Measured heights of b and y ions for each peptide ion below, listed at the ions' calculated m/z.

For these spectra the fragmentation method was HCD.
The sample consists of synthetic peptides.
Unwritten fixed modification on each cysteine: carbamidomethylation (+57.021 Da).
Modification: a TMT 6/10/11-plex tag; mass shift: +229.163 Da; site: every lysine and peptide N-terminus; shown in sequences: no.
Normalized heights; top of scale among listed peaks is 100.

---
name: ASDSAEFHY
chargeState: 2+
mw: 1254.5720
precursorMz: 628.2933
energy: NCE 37
mz: [182.08, 301.21, 319.14, 388.24, 466.21, 503.27, 537.76, 590.30, 661.34, 790.38, 937.45]
height: [1, 5, 25, 3, 3, 21, 3, 16, 32, 100, 37]
annotation: ["y(1)", "b(1)", "y(2)", "b(2)", "y(3)", "b(3)", "b(8)(2+)", "b(4)", "b(5)", "b(6)", "b(7)"]

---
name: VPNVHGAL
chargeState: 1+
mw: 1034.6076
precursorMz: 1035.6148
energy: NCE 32
mz: [329.24, 397.22, 426.29, 496.29, 540.33, 610.33, 639.40, 707.38, 776.46, 833.48, 904.52]
height: [72, 44, 3, 8, 31, 4, 45, 100, 32, 19, 13]
annotation: ["b(1)", "y(4)", "b(2)", "y(5)", "b(3)", "y(6)", "b(4)", "y(7)", "b(5)", "b(6)", "b(7)"]

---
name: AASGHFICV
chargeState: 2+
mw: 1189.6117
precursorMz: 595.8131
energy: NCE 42
mz: [278.12, 301.21, 327.18, 372.24, 400.72, 459.28, 516.30, 653.36, 800.43]
height: [15, 5, 78, 6, 9, 10, 100, 35, 3]
annotation: ["y(2)", "b(1)", "b(5)(2+)", "b(2)", "b(6)(2+)", "b(3)", "b(4)", "b(5)", "b(6)"]

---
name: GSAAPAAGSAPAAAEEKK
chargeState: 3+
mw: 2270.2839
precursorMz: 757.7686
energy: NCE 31
mz: [287.19, 367.27, 374.22, 376.28, 431.79, 445.26, 496.31, 516.30, 531.83, 567.35, 613.35, 651.40, 684.39, 686.91, 730.43, 733.53, 755.42, 758.94, 794.46, 812.45, 829.98, 862.58, 878.50, 899.48, 914.02, 948.52, 949.54, 970.52, 991.62, 993.06, 1062.66, 1133.69, 1138.61, 1204.73, 1301.78, 1409.72]
height: [5, 21, 8, 15, 20, 19, 9, 83, 12, 12, 2, 100, 16, 16, 7, 7, 14, 17, 10, 7, 3, 6, 62, 10, 10, 8, 6, 26, 8, 3, 9, 5, 1, 3, 15, 1]
annotation: ["b(1)", "y(2)(2+)", "b(2)", "y(1)", "y(3)(2+)", "b(3)", "y(4)(2+)", "b(4)", "y(5)(2+)", "y(6)(2+)", "b(5)", "y(8)(2+)", "b(6)", "y(9)(2+)", "y(10)(2+)", "y(2)", "b(7)", "y(11)(2+)", "y(12)(2+)", "b(8)", "y(13)(2+)", "y(3)", "y(14)(2+)", "b(9)", "y(15)(2+)", "b(17)(2+)", "y(16)(2+)", "b(10)", "y(4)", "y(17)(2+)", "y(5)", "y(6)", "b(12)", "y(7)", "y(8)", "b(15)"]

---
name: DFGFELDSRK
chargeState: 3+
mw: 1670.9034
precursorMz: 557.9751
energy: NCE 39
mz: [310.21, 345.20, 367.72, 376.28, 424.26, 492.27, 549.29, 590.83, 619.41, 648.82, 664.36, 696.36, 825.40, 938.48, 1053.51]
height: [100, 10, 2, 13, 8, 4, 10, 3, 2, 1, 12, 9, 13, 2, 13]
annotation: ["y(3)(2+)", "b(1)", "y(4)(2+)", "y(1)", "y(5)(2+)", "b(2)", "b(3)", "y(8)(2+)", "y(3)", "b(9)(2+)", "y(9)(2+)", "b(4)", "b(5)", "b(6)", "b(7)"]

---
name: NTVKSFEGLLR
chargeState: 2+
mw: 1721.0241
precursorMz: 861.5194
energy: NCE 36
mz: [175.12, 288.20, 344.21, 401.29, 445.26, 458.31, 494.81, 544.33, 568.35, 587.35, 589.86, 632.87, 639.39, 661.38, 689.92, 717.92, 774.46, 821.45, 901.59, 988.62, 1135.69, 1178.71, 1264.73, 1277.78, 1321.75, 1378.83, 1434.84, 1547.92]
height: [99, 11, 35, 4, 25, 100, 5, 20, 9, 10, 7, 24, 8, 41, 14, 69, 46, 33, 22, 10, 9, 26, 39, 21, 21, 24, 25, 43]
annotation: ["y(1)", "y(2)", "b(1)", "y(3)", "b(2)", "y(4)", "b(5)(2+)", "b(3)", "b(6)(2+)", "y(5)", "y(8)(2+)", "b(7)(2+)", "y(9)(2+)", "b(8)(2+)", "y(10)(2+)", "b(9)(2+)", "b(10)(2+)", "y(7)", "b(4)", "b(5)", "b(6)", "y(8)", "b(7)", "y(9)", "b(8)", "y(10)", "b(9)", "b(10)"]

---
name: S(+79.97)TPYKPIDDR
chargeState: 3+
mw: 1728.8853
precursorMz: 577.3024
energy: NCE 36
mz: [175.12, 290.15, 397.17, 405.17, 486.79, 558.30, 568.32, 615.31, 616.85, 667.37, 720.88]
height: [60, 100, 6, 2, 3, 6, 1, 13, 12, 3, 4]
annotation: ["y(1)", "y(2)", "b(1)", "y(3)", "y(6)(2+)", "b(5)(2+)", "y(7)(2+)", "y(5)", "y(8)(2+)", "y(9)(2+)", "b(8)(2+)"]

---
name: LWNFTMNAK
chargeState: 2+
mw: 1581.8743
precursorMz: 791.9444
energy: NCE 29
mz: [343.25, 376.28, 447.31, 529.33, 561.36, 643.38, 692.40, 790.44, 793.44, 940.51, 1022.53, 1054.56, 1136.58, 1240.63]
height: [100, 54, 28, 64, 25, 46, 45, 45, 66, 25, 18, 33, 16, 53]
annotation: ["b(1)", "y(1)", "y(2)", "b(2)", "y(3)", "b(3)", "y(4)", "b(4)", "y(5)", "y(6)", "b(6)", "y(7)", "b(7)", "y(8)"]

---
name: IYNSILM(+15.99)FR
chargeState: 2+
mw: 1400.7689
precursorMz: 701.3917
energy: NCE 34
mz: [175.12, 322.19, 343.25, 506.32, 620.36, 707.39, 782.42, 820.48, 896.47, 933.56, 1059.53, 1080.60]
height: [51, 23, 100, 23, 18, 45, 8, 58, 4, 52, 18, 8]
annotation: ["y(1)", "y(2)", "b(1)", "b(2)", "b(3)", "b(4)", "y(6)", "b(5)", "y(7)", "b(6)", "y(8)", "b(7)"]

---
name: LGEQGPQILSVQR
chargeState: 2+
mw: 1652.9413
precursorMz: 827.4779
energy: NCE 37
mz: [175.12, 303.18, 343.25, 400.28, 402.25, 489.28, 529.32, 602.36, 657.38, 714.40, 811.45, 843.50, 939.51, 940.56, 997.58, 1052.59, 1125.64, 1165.68, 1252.71, 1254.68, 1311.70, 1351.78, 1479.84]
height: [85, 19, 69, 37, 14, 34, 90, 31, 77, 87, 5, 5, 100, 51, 64, 46, 47, 24, 16, 14, 84, 7, 27]
annotation: ["y(1)", "y(2)", "b(1)", "b(2)", "y(3)", "y(4)", "b(3)", "y(5)", "b(4)", "b(5)", "b(6)", "y(7)", "b(7)", "y(8)", "y(9)", "b(8)", "y(10)", "b(9)", "b(10)", "y(11)", "y(12)", "b(11)", "b(12)"]

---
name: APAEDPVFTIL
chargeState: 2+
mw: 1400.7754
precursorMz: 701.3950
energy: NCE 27
mz: [245.19, 301.21, 346.23, 469.30, 493.30, 598.34, 689.42, 713.37, 810.42, 909.49, 1056.56, 1157.60]
height: [24, 7, 6, 3, 6, 13, 1, 100, 7, 90, 24, 16]
annotation: ["y(2)", "b(1)", "y(3)", "b(3)", "y(4)", "b(4)", "y(6)", "b(5)", "b(6)", "b(7)", "b(8)", "b(9)"]